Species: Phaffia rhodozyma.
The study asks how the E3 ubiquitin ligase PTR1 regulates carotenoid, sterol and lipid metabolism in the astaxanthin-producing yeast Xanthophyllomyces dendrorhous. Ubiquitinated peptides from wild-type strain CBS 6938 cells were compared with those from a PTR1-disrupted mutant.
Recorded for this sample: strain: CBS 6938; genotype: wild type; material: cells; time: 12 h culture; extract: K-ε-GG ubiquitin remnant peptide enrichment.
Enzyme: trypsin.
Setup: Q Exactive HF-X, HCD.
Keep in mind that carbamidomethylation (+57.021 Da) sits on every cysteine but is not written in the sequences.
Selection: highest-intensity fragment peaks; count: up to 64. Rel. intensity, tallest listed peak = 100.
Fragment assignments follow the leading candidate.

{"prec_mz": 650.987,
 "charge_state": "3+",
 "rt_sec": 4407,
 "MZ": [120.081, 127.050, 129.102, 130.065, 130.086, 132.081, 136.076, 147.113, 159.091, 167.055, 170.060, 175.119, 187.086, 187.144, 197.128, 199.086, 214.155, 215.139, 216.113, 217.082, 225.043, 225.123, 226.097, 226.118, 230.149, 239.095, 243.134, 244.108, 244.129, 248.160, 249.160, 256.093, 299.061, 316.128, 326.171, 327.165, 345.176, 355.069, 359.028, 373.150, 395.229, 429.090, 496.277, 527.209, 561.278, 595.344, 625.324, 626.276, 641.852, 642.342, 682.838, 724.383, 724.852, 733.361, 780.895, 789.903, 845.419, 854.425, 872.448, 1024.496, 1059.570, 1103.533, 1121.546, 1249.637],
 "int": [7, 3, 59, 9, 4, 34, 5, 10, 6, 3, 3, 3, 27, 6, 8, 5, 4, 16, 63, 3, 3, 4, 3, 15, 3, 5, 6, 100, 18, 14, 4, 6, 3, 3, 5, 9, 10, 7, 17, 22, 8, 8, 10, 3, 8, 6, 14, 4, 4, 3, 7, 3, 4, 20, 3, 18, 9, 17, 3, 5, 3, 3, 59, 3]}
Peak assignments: 147.11 = y1 +K | 248.16 = y2 +T | 395.23 = y3 +F | 496.28 = y4 +T | 595.34 = y5 +V | 724.38 = y6 +E | 1024.50 = y9 +GNE | 1121.55 = y10 +P | 561.28 = y10 2+ | 1249.64 = y11 +K | 625.32 = y11 2+ | 682.84 = y12 2+ +D | 733.36 = y13 2+ +T | 789.90 = y14 2+ +I | 854.43 = y15 2+ +E | 244.11 = b2 +GW | 373.15 = b3 +E | 129.10 = y1-H2O | 130.09 = y1-NH3 | 230.15 = y2-H2O | 1103.53 = y10-H2O | 724.85 = y13-NH3 2+ | 780.90 = y14-H2O 2+ | 845.42 = y15-H2O 2+ | 226.10 = b2-H2O | 216.11 = a2 | 187.14 = internal IT-CO | 197.13 = internal IT-H2O | 215.14 = internal IT | 217.08 = internal TD | 225.12 = internal EI-H2O | 243.13 = internal EI | 244.13 = internal DK | 316.13 = internal WE | 327.17 = internal TDK-H2O | 345.18 = internal TDK | 527.21 = internal PGNEE | 626.28 = internal PGNEEV | 120.08 = immonium F | 159.09 = immonium W
Possible identities: {"GWEITDKPGNEEVTFTK": "high, 99%"}
Calculated monoisotopic mass: 1949.9371 Da; Source protein: MAM33, mitochondrial matrix glycoprotein (A0A0F7SE70); Residues: 86-102; Precursor neutral mass: 1949.939 Da; Residues whose order the peaks leave open: G1-W2, G9-E11